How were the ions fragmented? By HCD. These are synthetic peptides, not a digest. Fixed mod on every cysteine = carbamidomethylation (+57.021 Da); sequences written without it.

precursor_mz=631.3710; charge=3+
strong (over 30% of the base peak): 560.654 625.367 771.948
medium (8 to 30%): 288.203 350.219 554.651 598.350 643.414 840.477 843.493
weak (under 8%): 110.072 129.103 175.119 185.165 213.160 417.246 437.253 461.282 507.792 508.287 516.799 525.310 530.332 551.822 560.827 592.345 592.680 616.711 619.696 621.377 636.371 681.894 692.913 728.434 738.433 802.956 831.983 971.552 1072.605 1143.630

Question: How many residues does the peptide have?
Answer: Residues: 17.

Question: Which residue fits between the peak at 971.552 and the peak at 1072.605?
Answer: Between the peaks lies a gap of 101.053, matching threonine (T), for which the residue mass is 101.048.

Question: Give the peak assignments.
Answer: 110.072: imm. H, 175.119: y1, 185.165: a2, 213.160: b2, 288.203: y2, 350.219: b3, 417.246: y3, 437.253: b4, 461.282: b9^2+, 508.287: b5, 516.799: b10-NH3^2+, 525.310: b10^2+, 530.332: y4, 551.822: b11-H2O^2+, 560.654: y15^3+, 560.827: b11^2+, 598.350: y16^3+, 621.377: b6, 625.367: p-H2O^3+, 636.371: y11^2+, 643.414: y5, 681.894: b13^2+, 692.913: y12^2+, 728.434: y13^2+, 738.433: b14^2+, 771.948: y14^2+, 802.956: b15^2+, 840.477: y15^2+, 843.493: y7, 971.552: y8, 1072.605: y9, 1143.630: y10

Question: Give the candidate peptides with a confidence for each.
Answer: VLHSALKATQAELLELR
Assignment confidence: 99%